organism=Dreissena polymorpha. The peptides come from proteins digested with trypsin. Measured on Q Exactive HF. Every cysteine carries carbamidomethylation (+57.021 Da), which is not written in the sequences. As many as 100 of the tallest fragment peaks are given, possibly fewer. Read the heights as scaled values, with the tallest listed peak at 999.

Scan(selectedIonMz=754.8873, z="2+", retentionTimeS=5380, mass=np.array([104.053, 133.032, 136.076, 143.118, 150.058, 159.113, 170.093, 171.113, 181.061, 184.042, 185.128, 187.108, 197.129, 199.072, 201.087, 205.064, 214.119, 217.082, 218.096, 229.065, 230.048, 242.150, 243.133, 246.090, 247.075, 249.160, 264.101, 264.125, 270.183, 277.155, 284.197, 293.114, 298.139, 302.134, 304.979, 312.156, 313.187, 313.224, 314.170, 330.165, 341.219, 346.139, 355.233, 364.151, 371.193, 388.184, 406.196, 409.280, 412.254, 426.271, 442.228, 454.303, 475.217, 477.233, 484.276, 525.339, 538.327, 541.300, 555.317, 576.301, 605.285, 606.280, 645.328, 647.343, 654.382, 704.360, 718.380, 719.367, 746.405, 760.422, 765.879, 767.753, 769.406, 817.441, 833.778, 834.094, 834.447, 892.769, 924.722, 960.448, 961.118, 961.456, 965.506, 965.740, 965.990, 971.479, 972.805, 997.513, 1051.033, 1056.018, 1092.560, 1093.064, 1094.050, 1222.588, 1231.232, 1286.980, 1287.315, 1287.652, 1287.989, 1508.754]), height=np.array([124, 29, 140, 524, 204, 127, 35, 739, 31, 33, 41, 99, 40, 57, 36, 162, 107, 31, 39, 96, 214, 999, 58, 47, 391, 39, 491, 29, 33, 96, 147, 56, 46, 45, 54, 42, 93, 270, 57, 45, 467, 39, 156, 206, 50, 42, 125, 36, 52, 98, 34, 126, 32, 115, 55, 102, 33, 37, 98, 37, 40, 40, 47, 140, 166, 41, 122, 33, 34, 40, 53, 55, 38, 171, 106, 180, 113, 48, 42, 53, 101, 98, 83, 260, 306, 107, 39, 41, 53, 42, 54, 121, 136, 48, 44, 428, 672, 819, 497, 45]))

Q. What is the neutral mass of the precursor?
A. It is 1507.760 Da, since (m/z − 1.00728) × 2 gives that value.

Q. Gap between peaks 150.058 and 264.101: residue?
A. The spacing comes out at 114.043. That corresponds to asparagine (N), residue mass 114.043.

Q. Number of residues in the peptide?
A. 14 residues long.

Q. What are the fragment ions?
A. 150.058 y1 +M, 264.101 y2 +N, 171.113 b2 +AV, 242.150 b3 +A, 341.219 b4 +V, 454.303 b5 +I, 525.339 b6 +A, 654.382 b7 +E, 817.441 b8 +Y, 246.090 y2-H2O, 247.075 y2-NH3, 346.139 y3-NH3, 143.118 a2, 313.224 a4, 270.183 int. VAV, 284.197 int. AVI, 312.156 int. LES-H2O, 314.170 int. IAE, 330.165 int. LES, 355.233 int. AVIA, 364.151 int. AEY, 388.184 int. EYL-H2O, 406.196 int. EYL, 477.233 int. IAEY, 104.053 immonium M, 136.076 immonium Y

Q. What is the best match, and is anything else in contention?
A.
1) AVAVIAEYLESVNM, probability 0.99

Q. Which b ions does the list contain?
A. b2, b3, b4, b5, b6, b7 and b8.

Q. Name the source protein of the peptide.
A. Profilin (DPMN_048050, A0A9D4I3M4), residues 122 to 135.

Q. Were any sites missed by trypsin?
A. No missed sites.